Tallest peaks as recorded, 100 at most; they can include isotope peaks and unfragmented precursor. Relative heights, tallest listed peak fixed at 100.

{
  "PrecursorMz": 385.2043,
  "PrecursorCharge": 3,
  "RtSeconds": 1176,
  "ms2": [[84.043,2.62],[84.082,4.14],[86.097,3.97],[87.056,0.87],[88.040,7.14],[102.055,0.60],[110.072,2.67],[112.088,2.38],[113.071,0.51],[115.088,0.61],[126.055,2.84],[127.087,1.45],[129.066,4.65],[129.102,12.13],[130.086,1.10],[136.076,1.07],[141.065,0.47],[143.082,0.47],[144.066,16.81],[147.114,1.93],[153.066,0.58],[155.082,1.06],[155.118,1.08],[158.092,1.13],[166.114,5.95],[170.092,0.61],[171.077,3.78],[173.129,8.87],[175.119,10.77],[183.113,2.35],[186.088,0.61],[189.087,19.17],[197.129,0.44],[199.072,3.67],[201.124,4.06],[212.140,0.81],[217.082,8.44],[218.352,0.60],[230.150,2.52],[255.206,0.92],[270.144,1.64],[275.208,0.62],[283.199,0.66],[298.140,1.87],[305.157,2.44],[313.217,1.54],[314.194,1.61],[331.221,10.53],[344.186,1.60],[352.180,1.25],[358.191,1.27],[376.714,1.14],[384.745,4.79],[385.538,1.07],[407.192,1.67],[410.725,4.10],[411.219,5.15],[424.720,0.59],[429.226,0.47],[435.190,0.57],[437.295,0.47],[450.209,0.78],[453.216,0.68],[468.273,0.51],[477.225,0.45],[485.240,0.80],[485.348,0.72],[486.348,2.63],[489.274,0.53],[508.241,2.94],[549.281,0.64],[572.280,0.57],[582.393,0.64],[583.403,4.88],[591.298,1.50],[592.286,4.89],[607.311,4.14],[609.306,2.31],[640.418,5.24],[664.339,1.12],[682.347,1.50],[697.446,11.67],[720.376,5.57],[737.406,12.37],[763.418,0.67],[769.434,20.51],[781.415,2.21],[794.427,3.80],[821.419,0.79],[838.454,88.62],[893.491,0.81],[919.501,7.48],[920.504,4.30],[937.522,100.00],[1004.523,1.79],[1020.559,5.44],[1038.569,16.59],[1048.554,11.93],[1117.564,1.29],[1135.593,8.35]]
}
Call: DTVTKYDRR (firm, 99%)
Formula: C48H80N16O17; Bonds covered: 7 of 8; Protein: Unconventional myosin-Ie (MYO1E, Q12965); Protein positions: 768-776; Organism: Homo sapiens
Identified fragments:
- 84.082: immonium K-NH3
- 88.040: a1
- 112.088: immonium R-NH3
- 136.076: immonium Y
- 158.092: y1-NH3
- 166.114: y2++
- 173.129: internal TV-CO
- 175.119: y1
- 183.113: internal TV-H2O
- 189.087: a2
- 199.072: b2-H2O
- 201.124: internal TV
- 212.140: internal TK-H2O
- 217.082: b2
- 230.150: internal TK
- 298.140: b3-H2O
- 305.157: y4++
- 314.194: y2-NH3
- 331.221: y2
- 407.192: internal KYD
- 410.725: y6-H2O++
- 411.219: y6-NH3++
- 429.226: y3-NH3
- 508.241: internal TKYD
- 591.298: y4-H2O
- 592.286: y4-NH3
- 609.306: y4
- 720.376: y5-NH3
- 737.406: y5
- 838.454: y6
- 937.522: y7
- 1020.559: y8-H2O
- 1038.569: y8

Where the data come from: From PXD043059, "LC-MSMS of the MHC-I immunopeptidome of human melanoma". The sample under study is from Homo sapiens. The sample: extract: MHC class I immunoprecipitated peptides. There was no protease digestion in this experiment. The mass spectrometer used for acquisition was orbitrap.